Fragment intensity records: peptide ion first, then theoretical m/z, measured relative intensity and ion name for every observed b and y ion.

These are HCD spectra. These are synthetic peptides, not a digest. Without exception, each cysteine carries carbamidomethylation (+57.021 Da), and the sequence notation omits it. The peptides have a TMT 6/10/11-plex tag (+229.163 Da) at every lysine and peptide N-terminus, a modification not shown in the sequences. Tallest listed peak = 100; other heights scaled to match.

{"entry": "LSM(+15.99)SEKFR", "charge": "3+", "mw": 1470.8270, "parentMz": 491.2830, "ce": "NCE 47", "mz": [175.12, 322.19, 340.23, 343.25, 404.75, 430.29, 448.26, 577.32, 679.45, 793.40, 895.52], "intensity": [100, 17, 25, 55, 47, 49, 21, 5, 4, 3, 4], "ion": ["y1", "y2", "y3(2+)", "b1", "y4(2+)", "b2", "y5(2+)", "b3", "y3", "b5", "y5"]}

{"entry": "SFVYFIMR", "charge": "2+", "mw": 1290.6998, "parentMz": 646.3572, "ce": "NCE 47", "mz": [175.12, 306.16, 317.20, 365.19, 419.24, 464.27, 563.34, 566.31, 726.40, 729.38, 828.44, 873.47, 975.51], "intensity": [84, 14, 40, 5, 7, 68, 100, 6, 58, 6, 4, 11, 2], "ion": ["y1", "y2", "b1", "y5(2+)", "y3", "b2", "b3", "y4", "b4", "y5", "y6", "b5", "y7"]}

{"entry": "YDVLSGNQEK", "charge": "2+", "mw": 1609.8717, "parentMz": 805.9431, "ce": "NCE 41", "mz": [376.28, 393.23, 505.32, 508.26, 607.33, 720.41, 804.44, 807.45, 864.47, 891.47, 978.51, 1004.56, 1103.63, 1106.57, 1218.65], "intensity": [40, 12, 9, 100, 25, 12, 7, 5, 3, 7, 4, 3, 1, 1, 2], "ion": ["y1", "b1", "y2", "b2", "b3", "b4", "y5", "b5", "b6", "y6", "b7", "y7", "y8", "b8", "y9"]}